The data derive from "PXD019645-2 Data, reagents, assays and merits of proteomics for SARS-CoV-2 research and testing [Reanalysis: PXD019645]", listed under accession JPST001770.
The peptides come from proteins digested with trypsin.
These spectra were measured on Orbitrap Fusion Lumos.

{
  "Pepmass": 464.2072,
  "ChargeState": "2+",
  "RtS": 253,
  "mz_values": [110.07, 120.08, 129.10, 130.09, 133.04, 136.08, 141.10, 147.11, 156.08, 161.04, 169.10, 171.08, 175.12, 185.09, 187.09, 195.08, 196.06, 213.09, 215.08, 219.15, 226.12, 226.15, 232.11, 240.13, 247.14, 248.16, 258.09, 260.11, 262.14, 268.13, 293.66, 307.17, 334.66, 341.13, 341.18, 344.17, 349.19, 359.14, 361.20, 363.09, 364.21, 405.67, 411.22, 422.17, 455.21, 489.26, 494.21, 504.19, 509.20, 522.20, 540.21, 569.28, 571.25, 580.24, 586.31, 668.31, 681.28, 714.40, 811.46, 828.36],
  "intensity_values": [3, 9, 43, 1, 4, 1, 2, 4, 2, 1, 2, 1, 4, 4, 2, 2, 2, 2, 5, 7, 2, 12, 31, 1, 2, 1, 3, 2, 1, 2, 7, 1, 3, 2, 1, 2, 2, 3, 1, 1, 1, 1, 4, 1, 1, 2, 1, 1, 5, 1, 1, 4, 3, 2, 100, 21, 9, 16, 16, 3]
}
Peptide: C[Carbamidomethyl]VPC[Carbamidomethyl]TYK (fairly high, 95%)
Mass error: +0.9 ppm
Share of listed intensity explained: 31%
Bond coverage: 4 of 6
Neutral mass: 926.400 Da
Order taken from the database: C1-V2, T5-Y6
What each peak is: 129.10 y_1-H2O; 130.09 y_1-NH3; 133.04 a_1; 136.08 immonium Y; 147.11 y_1; 232.11 a_2; 260.11 b_2; 334.66 y_5++; 411.22 y_3; 571.25 y_4; 668.31 y_5
Probable second peptide in the scan: DPKPQWR, 2+, precursor 463.75. Ions: 175.12 y_1; 213.09 b_2; 341.18 b_3; 361.20 y_2; 489.26 y_3; 586.31 y_4; 714.40 y_5; 811.46 y_6